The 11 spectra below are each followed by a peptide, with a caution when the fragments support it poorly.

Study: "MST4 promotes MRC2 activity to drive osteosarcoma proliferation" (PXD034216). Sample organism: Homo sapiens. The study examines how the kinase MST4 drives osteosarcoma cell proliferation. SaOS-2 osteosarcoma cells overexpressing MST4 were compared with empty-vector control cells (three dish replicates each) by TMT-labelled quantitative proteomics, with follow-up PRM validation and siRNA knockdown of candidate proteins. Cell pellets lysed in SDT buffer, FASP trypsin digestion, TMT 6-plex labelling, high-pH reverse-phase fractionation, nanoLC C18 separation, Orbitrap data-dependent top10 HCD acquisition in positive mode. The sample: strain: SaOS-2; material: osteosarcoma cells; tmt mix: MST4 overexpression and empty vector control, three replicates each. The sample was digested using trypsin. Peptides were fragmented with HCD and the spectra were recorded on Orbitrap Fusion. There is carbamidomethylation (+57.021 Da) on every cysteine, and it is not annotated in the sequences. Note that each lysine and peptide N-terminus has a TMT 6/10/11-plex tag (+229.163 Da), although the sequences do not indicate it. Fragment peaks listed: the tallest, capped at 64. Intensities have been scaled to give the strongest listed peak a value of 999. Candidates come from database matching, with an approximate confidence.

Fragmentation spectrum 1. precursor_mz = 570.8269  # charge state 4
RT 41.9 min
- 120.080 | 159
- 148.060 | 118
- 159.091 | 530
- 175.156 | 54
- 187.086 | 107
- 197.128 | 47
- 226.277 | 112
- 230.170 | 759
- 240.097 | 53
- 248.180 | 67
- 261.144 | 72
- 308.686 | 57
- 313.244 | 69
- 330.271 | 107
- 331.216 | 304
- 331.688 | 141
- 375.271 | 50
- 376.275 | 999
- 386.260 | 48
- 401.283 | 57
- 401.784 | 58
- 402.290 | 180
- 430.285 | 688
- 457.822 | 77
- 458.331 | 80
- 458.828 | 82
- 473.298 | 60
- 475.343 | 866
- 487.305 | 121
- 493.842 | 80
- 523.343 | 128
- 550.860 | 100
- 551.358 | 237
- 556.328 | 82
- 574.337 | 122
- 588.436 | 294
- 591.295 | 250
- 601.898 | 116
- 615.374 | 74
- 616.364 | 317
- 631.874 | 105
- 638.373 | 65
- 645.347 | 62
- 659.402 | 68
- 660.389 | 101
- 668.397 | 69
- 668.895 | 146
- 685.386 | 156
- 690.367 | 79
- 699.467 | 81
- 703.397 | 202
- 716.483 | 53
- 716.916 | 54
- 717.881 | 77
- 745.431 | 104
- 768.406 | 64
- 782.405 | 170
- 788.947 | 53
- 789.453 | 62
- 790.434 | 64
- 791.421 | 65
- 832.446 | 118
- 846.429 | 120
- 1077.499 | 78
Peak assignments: 376.275 [y1 +K], 475.343 [y2 +V], 716.483 [y4 +QL], 601.898 [y6 2+ +KE], 659.402 [y7 2+ +D], 716.916 [y8 2+ +D], 745.431 [y9 2+ +G], 788.947 [y10 2+ +S], 331.216 [b1 +T], 430.285 [b2 +V], 616.364 [b3 +W], 703.397 [b4 +S], 790.434 [b5 +S], 1077.499 [b8 +GDD], 717.881 [b9 2+ +K], 782.405 [b10 2+ +E], 846.429 [b11 2+ +Q], 699.467 [y4-NH3], 685.386 [b4-H2O], 402.290 [a2], 487.305 [int KE], 159.091 [imm. W], 230.170 [whole tag], 789.453 [y10 2+ iso1]
Ranking: {"TVWSSGDDKEQLVK selected as M+1": 0.99}
Cleavages seen: 13 of 13
Neutral mass: 2279.278 Da (M+1 peak)
Order not fixed by the main ion series: none

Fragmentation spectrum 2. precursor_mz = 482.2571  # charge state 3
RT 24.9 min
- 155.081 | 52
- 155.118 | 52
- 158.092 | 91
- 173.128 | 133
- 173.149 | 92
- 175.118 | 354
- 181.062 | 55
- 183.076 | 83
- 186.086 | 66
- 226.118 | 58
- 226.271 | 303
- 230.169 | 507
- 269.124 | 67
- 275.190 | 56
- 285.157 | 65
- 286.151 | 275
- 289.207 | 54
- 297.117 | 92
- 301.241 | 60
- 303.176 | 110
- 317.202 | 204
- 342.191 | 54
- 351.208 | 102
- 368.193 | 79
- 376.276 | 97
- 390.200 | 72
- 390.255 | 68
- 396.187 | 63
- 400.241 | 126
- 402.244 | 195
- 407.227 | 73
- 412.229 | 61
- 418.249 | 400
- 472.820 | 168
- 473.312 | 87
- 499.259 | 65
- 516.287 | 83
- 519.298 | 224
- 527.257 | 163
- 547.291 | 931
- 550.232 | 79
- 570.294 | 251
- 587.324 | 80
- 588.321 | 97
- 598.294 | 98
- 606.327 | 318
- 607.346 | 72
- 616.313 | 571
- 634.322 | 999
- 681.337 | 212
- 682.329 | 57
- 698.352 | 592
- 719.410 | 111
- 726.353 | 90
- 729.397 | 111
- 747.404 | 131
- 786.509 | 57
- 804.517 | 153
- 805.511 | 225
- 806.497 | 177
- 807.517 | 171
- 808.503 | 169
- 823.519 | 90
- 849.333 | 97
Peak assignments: none
Ranking: none found
Neutral mass: 1443.749 Da

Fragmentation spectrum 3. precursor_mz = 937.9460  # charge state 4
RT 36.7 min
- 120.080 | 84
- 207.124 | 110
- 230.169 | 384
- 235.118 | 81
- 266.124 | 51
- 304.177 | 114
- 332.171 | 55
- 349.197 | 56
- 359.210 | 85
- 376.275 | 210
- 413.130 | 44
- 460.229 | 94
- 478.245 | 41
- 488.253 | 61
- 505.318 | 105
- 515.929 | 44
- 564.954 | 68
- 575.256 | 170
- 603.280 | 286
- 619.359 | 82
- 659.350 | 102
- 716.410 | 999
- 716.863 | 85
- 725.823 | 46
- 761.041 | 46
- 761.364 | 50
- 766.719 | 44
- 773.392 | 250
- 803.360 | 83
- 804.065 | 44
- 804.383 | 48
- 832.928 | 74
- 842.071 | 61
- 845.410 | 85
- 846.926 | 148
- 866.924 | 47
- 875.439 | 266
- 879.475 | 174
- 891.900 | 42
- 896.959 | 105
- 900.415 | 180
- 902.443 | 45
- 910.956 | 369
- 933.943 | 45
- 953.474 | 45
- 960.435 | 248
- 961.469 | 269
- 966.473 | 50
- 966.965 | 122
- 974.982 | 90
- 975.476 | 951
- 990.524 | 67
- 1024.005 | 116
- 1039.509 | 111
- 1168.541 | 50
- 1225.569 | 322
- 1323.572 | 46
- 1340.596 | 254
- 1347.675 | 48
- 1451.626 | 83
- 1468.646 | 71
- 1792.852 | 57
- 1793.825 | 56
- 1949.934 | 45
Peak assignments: 376.275 [y1 +K], 505.318 [y2 +E], 619.359 [y3 +N], 716.410 [y4 +P], 879.475 [y5 +Y], 1039.509 [y6 +C], 1168.541 [y7 +E], 1225.569 [y8 +G], 1340.596 [y9 +N(deam)], 1468.646 [y10 +Q], 803.360 [y11 2+ +H], 900.415 [y13 2+ +PP], 359.210 [b1 +E], 488.253 [b2 +E], 603.280 [b3 +D], 845.410 [b5 +LE], 960.435 [b6 +D], 659.350 [b7 2+ +K], 773.392 [b9 2+ +NN], 846.926 [b10 2+ +F], 875.439 [b11 2+ +G], 910.956 [b12 2+ +A], 1949.934 [b13 +E], 975.476 [b13 2+], 1024.005 [b14 2+ +P], 761.041 [b16 3+ +PH], 842.071 [b18 3+ +QN(deam)], 1323.572 [y9-NH3], 1451.626 [y10-NH3], 725.823 [y10-H2O 2+], 891.900 [y13-NH3 2+], 866.924 [b11-NH3 2+], 902.443 [b12-NH3 2+], 966.473 [b13-H2O 2+], 966.965 [b13-NH3 2+], 207.124 [int PH-CO], 235.118 [int PH], 266.124 [int HQ], 332.171 [int PPH], 460.229 [int PPHQ], 575.256 [int PPHQN(deam)], 120.080 [imm. F], 230.169 [whole tag]
Ranking: {"EEDLEDKNNFGAEPPHQN(deam)GECYPNEK": 0.99}
Cleavages seen: 23 of 25
Neutral mass: 3747.755 Da
Order not fixed by the main ion series: L4-E5

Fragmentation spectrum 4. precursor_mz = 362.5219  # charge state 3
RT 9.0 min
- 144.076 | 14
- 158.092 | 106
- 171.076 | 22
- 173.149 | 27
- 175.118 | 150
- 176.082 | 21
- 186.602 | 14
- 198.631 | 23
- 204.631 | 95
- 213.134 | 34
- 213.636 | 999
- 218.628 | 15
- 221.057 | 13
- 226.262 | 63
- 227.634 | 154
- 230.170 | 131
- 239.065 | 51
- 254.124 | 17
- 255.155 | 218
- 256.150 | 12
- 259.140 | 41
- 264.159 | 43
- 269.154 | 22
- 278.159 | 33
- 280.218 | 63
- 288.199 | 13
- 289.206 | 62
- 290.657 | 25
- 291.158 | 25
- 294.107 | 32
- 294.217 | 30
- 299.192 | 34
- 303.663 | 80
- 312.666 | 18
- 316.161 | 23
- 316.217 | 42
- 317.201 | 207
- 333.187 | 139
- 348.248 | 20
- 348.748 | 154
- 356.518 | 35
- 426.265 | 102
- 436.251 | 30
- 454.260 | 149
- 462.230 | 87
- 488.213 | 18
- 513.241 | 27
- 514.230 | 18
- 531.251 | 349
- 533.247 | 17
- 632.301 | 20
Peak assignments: 175.118 [y1 +R], 333.187 [y3 +GT], 462.230 [y4 +E], 531.251 [y5 +S(-h2o)], 632.301 [y6 +T], 317.201 [b1 +S], 454.260 [b2 +H], 227.634 [b2 2+], 278.159 [b3 2+ +T], 312.666 [b4 2+ +S(-h2o)], 158.092 [y1-NH3], 259.140 [y2-NH3], 316.161 [y3-NH3], 513.241 [y5-H2O], 436.251 [b2-H2O], 218.628 [b2-H2O 2+], 269.154 [b3-H2O 2+], 303.663 [b4-H2O 2+], 289.206 [a1], 426.265 [a2], 356.518 [parent-H2O 3+], 171.076 [int TS(-h2o)], 230.170 [whole tag]
Ranking: {"SHTS(-h2o)EGTR": 0.90}
Cleavages seen: 6 of 7
Neutral mass: 1084.544 Da
Order not fixed by the main ion series: G6-T7

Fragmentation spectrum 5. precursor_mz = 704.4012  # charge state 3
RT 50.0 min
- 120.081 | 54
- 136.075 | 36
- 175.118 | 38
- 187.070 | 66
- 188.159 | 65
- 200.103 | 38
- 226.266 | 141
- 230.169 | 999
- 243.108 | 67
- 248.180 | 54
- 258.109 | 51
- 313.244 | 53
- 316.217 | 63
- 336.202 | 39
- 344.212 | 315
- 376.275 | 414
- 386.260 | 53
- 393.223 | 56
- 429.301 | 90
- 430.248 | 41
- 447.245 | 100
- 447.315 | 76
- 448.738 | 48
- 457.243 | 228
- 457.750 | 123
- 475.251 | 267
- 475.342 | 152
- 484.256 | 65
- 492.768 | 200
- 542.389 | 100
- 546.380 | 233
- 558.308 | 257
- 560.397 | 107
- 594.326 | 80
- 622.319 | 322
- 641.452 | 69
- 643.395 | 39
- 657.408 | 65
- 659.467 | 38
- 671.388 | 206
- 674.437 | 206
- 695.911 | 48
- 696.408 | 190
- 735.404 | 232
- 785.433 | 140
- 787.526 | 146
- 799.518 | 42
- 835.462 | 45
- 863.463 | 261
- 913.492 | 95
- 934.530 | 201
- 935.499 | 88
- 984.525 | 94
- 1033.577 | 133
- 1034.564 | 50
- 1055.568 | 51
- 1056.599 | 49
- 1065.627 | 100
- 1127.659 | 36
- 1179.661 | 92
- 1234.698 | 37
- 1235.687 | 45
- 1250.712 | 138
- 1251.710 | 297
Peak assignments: 376.275 [y1 +K], 447.315 [y2 +A], 560.397 [y3 +L], 659.467 [y4 +V], 799.518 [y6 +S(-h2o)A], 1127.659 [y10], 430.248 [b2 +AE], 558.308 [b3 +Q], 671.388 [b4 +I], 785.433 [b5 +N], 913.492 [b6 +Q], 984.525 [b7 +A], 1055.568 [b8 +A], 429.301 [y2-H2O], 542.389 [y3-H2O], 641.452 [y4-H2O], 643.395 [a4], 230.169 [whole tag]
Ranking: {"AEQINQAAGEAS(-h2o)AVLAK": 0.80}
Neutral mass: 2110.182 Da

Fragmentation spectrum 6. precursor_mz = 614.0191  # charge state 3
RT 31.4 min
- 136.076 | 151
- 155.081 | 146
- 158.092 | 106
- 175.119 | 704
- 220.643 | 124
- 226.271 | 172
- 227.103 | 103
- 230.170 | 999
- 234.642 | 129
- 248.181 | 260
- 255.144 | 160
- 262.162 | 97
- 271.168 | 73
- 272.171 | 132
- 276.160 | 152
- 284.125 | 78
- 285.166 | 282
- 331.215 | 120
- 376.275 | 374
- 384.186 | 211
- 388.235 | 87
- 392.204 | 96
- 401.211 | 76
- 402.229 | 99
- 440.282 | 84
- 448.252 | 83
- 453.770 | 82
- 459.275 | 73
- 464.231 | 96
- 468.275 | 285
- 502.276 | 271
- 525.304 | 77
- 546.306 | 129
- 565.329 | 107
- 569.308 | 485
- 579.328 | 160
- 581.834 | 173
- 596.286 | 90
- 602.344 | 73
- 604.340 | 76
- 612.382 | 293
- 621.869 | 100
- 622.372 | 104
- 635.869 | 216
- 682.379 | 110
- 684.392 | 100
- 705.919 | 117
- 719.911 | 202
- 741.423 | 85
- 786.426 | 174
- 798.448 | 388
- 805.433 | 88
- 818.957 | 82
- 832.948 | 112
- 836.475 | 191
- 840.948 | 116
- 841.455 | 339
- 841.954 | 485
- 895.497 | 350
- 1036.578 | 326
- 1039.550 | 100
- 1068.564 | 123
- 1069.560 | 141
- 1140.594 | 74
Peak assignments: 175.119 [y1 +R], 401.211 [y3 +PE], 569.308 [y5 +PA], 682.379 [y6 +L], 1036.578 [y10], 388.235 [b2 +AS], 459.275 [b3 +A], 546.306 [b4 +S], 402.229 [b6 2+ +TR], 579.328 [b10 2+], 635.869 [b11 2+ +L], 684.392 [b12 2+ +P], 719.911 [b13 2+ +A], 832.948 [b15 2+ +PE], 158.092 [y1-NH3], 384.186 [y3-NH3], 786.426 [b6-NH3], 565.329 [int PGSLLP], 230.170 [whole tag]
Ranking: {"ASASTRPGSLLPAPER selected as M+1": 0.90}
Cleavages seen: 9 of 15
Neutral mass: 1839.035 Da (M+1 peak)
Order not fixed by the main ion series: A1-S2, T5-R6, P7-L10, P14-E15

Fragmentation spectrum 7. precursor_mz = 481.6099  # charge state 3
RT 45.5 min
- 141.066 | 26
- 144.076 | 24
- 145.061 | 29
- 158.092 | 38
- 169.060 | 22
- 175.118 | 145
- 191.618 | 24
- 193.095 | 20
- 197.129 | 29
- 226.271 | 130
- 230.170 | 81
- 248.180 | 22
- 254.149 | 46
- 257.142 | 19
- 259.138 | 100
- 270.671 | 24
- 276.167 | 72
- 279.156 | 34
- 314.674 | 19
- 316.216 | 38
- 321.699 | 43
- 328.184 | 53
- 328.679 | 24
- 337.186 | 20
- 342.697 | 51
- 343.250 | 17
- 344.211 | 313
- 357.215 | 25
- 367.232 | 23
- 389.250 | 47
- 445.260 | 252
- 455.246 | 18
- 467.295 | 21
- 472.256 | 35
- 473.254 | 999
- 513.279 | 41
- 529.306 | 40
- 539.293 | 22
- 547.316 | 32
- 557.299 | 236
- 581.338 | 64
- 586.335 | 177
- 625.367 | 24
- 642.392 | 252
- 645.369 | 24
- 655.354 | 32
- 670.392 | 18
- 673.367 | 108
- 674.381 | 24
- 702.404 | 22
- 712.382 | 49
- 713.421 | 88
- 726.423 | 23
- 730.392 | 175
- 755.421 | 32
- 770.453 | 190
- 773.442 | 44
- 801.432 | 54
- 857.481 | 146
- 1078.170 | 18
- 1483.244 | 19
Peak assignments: 175.118 [y1 +R], 276.167 [y2 +T], 389.250 [y3 +L], 529.306 [y5 +T(-h2o)G], 642.392 [y6 +L], 321.699 [y6 2+], 713.421 [y7 +A], 357.215 [y7 2+], 770.453 [y8 +G], 857.481 [y9 +S], 344.211 [b1 +N], 473.254 [b2 +E], 586.335 [b3 +L], 673.367 [b4 +S], 730.392 [b5 +G], 801.432 [b6 +A], 158.092 [y1-NH3], 259.138 [y2-NH3], 625.367 [y6-NH3], 455.246 [b2-H2O], 655.354 [b4-H2O], 712.382 [b5-H2O], 316.216 [a1], 445.260 [a2], 141.066 [int T(-h2o)G], 145.061 [int SG], 197.129 [int LT(-h2o)], 254.149 [int LT(-h2o)G], 367.232 [int LT(-h2o)GL], 230.170 [whole tag]
Ranking: {"NELSGALT(-h2o)GLTR": 0.75}
Neutral mass: 1441.808 Da

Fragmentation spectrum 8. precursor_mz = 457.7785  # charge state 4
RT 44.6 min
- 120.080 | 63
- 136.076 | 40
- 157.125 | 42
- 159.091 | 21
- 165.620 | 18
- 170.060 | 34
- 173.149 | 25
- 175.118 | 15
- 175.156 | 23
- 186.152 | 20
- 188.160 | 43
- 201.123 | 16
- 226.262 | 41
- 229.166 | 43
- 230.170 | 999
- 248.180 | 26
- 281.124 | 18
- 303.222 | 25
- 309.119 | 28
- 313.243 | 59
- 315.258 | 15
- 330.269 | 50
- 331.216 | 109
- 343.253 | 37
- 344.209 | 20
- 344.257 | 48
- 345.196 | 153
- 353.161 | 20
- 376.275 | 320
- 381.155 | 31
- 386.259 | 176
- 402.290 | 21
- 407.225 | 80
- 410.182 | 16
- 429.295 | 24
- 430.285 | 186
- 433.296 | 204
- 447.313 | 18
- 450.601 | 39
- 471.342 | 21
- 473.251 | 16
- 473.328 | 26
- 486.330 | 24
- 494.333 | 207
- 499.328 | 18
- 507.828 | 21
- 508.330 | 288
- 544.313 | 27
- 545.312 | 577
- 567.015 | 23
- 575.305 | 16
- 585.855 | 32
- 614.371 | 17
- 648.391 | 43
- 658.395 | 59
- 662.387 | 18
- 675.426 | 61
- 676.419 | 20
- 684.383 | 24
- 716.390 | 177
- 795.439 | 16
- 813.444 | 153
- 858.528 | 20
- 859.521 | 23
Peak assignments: 376.275 [y1 +K], 433.296 [y2 +G], 716.390 [y4 +D(-h2o)W], 813.444 [y5 +P], 407.225 [y5 2+], 585.855 [y6 2+ +K], 331.216 [b1 +T], 430.285 [b2 +V], 545.312 [b3 +D], 658.395 [b4 +L], 508.330 [b5 2+ +K], 795.439 [y5-H2O], 499.328 [b5-H2O 2+], 303.222 [a1], 402.290 [a2], 381.155 [int PD(-h2o)W], 159.091 [imm. W], 230.170 [whole tag]
Ranking: {"TVDLKPD(-h2o)WGK": 0.85}
Cleavages seen: 8 of 9
Neutral mass: 1827.085 Da
Order not fixed by the main ion series: D7-W8

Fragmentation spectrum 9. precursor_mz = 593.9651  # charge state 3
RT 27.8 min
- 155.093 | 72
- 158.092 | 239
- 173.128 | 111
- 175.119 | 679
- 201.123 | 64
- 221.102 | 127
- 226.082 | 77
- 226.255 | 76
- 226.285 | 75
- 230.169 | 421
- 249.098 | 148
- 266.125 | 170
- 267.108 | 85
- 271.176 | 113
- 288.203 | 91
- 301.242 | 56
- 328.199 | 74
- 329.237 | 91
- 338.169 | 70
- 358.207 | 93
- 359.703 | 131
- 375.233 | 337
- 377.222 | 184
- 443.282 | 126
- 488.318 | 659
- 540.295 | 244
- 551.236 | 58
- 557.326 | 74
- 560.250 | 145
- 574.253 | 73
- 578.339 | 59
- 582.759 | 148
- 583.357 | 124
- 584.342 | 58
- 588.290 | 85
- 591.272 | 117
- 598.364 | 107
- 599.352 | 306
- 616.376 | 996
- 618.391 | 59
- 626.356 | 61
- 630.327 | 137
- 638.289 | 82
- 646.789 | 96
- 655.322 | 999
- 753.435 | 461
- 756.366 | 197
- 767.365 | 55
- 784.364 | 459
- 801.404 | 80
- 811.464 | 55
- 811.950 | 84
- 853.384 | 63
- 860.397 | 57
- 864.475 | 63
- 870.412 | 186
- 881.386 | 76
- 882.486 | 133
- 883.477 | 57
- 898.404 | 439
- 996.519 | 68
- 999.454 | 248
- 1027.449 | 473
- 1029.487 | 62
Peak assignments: 175.119 [y1 +R], 288.203 [y2 +L], 375.233 [y3 +S], 488.318 [y4 +L], 616.376 [y5 +Q], 753.435 [y6 +H], 377.222 [y6 2+], 996.519 [y8 +NE], 329.237 [b1 +V], 540.295 [b3 +D(-h2o)N], 655.322 [b4 +D], 784.364 [b5 +E], 898.404 [b6 +N], 1027.449 [b7 +E], 582.759 [b8 2+ +H], 646.789 [b9 2+ +Q], 158.092 [y1-NH3], 271.176 [y2-NH3], 358.207 [y3-NH3], 598.364 [y5-H2O], 599.352 [y5-NH3], 864.475 [y7-H2O], 881.386 [b6-NH3], 301.242 [a1], 756.366 [a5], 870.412 [a6], 999.454 [a7], 588.290 [parent-NH3 3+], 173.128 [int LS-CO], 201.123 [int LS], 249.098 [int EH-H2O], 266.125 [int HQ], 267.108 [int EH], 230.169 [whole tag]
Ranking: {"VD(-h2o)NDENEHQLSLR": 0.85}
Cleavages seen: 11 of 12
Neutral mass: 1778.873 Da
Order not fixed by the main ion series: D2-N3

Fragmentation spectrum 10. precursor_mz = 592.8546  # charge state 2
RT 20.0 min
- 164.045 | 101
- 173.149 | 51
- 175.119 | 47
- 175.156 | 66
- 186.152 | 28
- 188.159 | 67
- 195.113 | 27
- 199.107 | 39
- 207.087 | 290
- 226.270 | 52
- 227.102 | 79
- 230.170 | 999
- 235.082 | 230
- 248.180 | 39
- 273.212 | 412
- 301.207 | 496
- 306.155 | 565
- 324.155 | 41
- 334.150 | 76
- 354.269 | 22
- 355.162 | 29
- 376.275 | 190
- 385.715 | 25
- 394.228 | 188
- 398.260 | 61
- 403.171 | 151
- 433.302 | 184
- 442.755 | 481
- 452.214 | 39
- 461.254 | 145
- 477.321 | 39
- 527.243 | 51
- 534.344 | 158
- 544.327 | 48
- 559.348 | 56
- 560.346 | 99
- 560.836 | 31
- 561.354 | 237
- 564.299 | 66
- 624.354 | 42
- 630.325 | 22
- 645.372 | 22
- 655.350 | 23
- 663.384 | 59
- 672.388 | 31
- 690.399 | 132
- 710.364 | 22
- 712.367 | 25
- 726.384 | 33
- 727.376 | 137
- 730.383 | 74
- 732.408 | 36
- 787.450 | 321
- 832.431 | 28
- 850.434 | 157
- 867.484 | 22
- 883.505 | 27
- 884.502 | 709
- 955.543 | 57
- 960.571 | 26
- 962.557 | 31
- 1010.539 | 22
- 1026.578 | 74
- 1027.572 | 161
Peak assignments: 376.275 [y1 +K], 561.354 [y3 +QG], 690.399 [y4 +E], 787.450 [y5 +P], 394.228 [y5 2+], 884.502 [y6 +P], 442.755 [y6 2+], 301.207 [b1 +A], 398.260 [b2 +P], 624.354 [b4 +PE], 544.327 [y3-NH3], 672.388 [y4-H2O], 385.715 [y5-NH3 2+], 867.484 [y6-NH3], 273.212 [a1], 195.113 [int PP], 199.107 [int PE-CO], 227.102 [int PE], 324.155 [int PPE], 355.162 [int PEQ], 452.214 [int PPEQ], 230.170 [whole tag]
Ranking: {"APPEQGK": 0.90}
Cleavages seen: 5 of 6
Neutral mass: 1183.695 Da
Order not fixed by the main ion series: Q5-G6

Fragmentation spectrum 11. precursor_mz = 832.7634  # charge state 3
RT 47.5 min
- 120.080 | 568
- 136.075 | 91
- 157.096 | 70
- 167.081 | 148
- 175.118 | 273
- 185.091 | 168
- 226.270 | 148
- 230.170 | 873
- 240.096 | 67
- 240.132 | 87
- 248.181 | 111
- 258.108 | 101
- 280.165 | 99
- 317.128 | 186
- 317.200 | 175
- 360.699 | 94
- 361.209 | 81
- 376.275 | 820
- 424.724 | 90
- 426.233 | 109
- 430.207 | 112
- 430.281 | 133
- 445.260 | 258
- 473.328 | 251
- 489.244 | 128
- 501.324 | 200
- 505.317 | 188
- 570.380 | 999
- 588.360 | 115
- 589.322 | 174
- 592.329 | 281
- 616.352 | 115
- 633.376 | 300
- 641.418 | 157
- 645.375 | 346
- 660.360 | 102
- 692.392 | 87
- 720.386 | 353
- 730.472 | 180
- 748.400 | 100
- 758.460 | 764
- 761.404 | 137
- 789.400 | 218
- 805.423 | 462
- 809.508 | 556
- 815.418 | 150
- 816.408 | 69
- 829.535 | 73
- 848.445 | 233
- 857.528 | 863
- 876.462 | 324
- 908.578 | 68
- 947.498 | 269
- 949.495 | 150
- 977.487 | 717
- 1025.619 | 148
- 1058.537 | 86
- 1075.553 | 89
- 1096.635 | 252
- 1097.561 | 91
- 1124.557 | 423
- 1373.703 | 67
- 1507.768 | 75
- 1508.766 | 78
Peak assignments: 376.275 [y1 +K], 505.317 [y2 +E], 633.376 [y3 +Q], 748.400 [y4 +D], 805.423 [y5 +G], 876.462 [y6 +A], 947.498 [y7 +A], 1075.553 [y8 +Q], 317.200 [b1 +S], 445.260 [b2 +Q], 592.329 [b3 +F], 720.386 [b4 +Q], 848.445 [b5 +Q], 977.487 [b6 +E], 1124.557 [b7 +F], 616.352 [y3-NH3], 1058.537 [y8-NH3], 816.408 [y13-NH3 2+], 692.392 [a4], 949.495 [a6], 426.233 [int PSLQ], 120.080 [imm. F], 230.170 [whole tag]
Ranking: {"SQFQQEFPSLQAAGDQEK": 0.99}
Cleavages seen: 15 of 17
Neutral mass: 2495.268 Da
Cleavage: one end was not made by the enzyme
Order not fixed by the main ion series: P8-L10